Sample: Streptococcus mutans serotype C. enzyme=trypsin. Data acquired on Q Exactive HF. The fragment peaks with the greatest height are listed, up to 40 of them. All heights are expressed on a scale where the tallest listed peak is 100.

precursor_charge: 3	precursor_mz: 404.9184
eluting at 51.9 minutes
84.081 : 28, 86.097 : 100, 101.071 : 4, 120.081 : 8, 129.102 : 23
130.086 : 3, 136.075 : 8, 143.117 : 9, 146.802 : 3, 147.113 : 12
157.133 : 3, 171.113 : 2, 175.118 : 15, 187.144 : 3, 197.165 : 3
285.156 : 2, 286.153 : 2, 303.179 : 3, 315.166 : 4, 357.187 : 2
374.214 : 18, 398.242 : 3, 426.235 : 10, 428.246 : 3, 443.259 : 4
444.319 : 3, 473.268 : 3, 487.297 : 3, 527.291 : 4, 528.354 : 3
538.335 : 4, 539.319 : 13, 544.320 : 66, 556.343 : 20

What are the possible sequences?
1. KLSNLLGLAQR (99%)

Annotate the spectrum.
86.097 = imm(L/I), 544.320 = y5, 84.081 = imm(K-NH3), 556.343 = b5, 374.214 = y3, 175.118 = y1, 539.319 = b5-NH3, 426.235 = b4-NH3, 143.117 = int LG-CO, 315.166 = int LSN, 101.071 = imm(Q), 443.259 = b4, 527.291 = y5-NH3, 538.335 = b5-H2O, 487.297 = y4, 303.179 = y2, 428.246 = int LSNL, 357.187 = y3-NH3, 171.113 = int LG, 286.153 = y2-NH3

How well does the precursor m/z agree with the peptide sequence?
The m/z should be 404.9189 in theory, so the error is -1.3 ppm.

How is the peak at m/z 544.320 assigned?
The ion y5 accounts for m/z 544.320: the last 5 residues (GLAQR), charge 1+.

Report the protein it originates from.
YlxQ-related RNA-binding protein (IGS65_005765, A0AAX1K081), residues 6 to 16.

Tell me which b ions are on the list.
b4 and b5.